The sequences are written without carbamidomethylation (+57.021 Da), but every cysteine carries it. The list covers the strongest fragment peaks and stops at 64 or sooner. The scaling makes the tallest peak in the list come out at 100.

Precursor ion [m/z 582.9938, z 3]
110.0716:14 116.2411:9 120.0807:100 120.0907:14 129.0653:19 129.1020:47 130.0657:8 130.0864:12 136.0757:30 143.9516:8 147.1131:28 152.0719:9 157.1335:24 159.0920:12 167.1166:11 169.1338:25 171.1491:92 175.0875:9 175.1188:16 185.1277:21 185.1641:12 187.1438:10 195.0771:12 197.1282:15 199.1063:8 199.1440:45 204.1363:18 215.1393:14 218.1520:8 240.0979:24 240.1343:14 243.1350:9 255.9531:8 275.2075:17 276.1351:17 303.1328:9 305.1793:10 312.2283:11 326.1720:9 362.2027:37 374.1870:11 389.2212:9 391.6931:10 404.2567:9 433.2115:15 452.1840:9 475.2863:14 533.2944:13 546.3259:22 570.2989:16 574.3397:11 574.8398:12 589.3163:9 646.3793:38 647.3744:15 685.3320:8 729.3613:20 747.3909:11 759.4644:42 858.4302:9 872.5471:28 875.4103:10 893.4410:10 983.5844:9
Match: QQETLFQLLIEEKK - high, 99%
Modified residues: none
Monoisotopic mass: 1745.9564 Da
Mass error: +1.8 ppm
Bonds covered: 8 of 13
Residues whose order the peaks leave open: Q1-L5, F6-Q7
Fragment assignments: 147.11 y1 | 275.21 y2 | 404.26 y3 | 533.29 y4 | 646.38 y5 | 759.46 y6 | 872.55 y7 | 574.34 y9++ | 129.10 y1-H2O | 130.09 y1-NH3 | 983.58 y8-NH3 | 240.10 b2-NH3 | 729.36 b6-H2O | 389.22 LFQ internal | 120.08 imm(F) | 574.84 y9++ M+1

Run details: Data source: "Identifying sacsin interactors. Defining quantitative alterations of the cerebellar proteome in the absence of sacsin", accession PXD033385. The study covers Homo sapiens and Mus musculus. Conditions of this sample: strain: C57BL/6; material: cerebellum; genotype: Sacs knockout; extract: whole tissue lysate (8 M urea); method: Orbitrap Exploris 480. Enzyme used for proteolysis: trypsin. Frag. method: HCD.